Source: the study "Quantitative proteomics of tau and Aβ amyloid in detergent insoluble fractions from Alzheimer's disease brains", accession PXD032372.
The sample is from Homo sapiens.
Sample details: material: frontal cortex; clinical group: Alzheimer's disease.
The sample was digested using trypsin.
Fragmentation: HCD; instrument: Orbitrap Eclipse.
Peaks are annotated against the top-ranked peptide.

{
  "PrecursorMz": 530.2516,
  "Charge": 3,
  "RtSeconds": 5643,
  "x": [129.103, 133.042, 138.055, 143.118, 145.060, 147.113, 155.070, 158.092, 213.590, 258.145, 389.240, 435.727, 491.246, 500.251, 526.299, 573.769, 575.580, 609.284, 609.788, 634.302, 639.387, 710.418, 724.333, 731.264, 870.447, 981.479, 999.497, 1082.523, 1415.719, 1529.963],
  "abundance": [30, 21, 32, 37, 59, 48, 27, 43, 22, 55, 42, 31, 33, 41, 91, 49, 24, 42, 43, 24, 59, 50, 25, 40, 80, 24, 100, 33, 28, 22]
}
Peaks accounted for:
y1: 147.113
y3: 389.240
y4: 526.299
y5: 639.387
y6: 710.418
y7: 870.447
y7++: 435.727
y8: 999.497
y8++: 500.251
y9++: 573.769
y10++: 609.284
b2: 145.060
b3: 258.145
y1-H2O: 129.103
y8-H2O: 981.479
y8-H2O++: 491.246
imm. C(cam): 133.042
y10++ iso1: 609.788
Best match: SGLNAM(ox)EC(cam)ALHLEK
Match confidence: firm
Mods: oxidation on M6 and carbamidomethylation on C8
Molecular formula: C65H109N19O23S2
Theoretical neutral mass: 1587.7385 Da
Error: -3.5 ppm
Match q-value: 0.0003
Species: Homo sapiens
Neutral mass: 1587.733 Da
Termini: one end was not made by the enzyme
Order not shown by the fragments: S1-G2, L12-E13